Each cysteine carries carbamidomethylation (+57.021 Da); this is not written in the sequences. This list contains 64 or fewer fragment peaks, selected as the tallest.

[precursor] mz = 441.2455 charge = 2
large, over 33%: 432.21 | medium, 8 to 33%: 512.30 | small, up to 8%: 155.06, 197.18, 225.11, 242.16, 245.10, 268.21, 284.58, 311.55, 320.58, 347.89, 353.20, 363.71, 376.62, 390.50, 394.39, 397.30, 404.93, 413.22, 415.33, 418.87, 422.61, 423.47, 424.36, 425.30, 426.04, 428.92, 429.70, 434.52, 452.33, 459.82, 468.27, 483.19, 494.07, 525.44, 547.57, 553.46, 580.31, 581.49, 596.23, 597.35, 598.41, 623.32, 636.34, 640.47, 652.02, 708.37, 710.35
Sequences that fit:
#1 QLQDELK[+8.0142], probability 99%
Formula: C31[13C]6H64N8[15N]2O14 | Monoisotopic mass: 880.4745 Da | Precursor error: +2.2 ppm | Bond coverage: 4 of 6 | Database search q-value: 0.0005 | Measured neutral mass: 880.476 Da | Order taken from the database: Q1-L2, L6-K7
Explained peaks: 268.21: y2; 353.20: b3-17; 397.30: y3; 432.21: prec-18(2+); 512.30: y4; 596.23: b5-18; 597.35: b5-17; 598.41: b5-17 M+1; 623.32: y5-17; 640.47: y5

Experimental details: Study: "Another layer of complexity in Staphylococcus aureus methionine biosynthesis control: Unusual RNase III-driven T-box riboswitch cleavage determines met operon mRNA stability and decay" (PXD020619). Source organism: Staphylococcus aureus subsp. aureus str. Newman. The peptides result from digestion with trypsin. Fragmentation by CID. Fragment masses are of low resolution, good to about 0.5 m/z.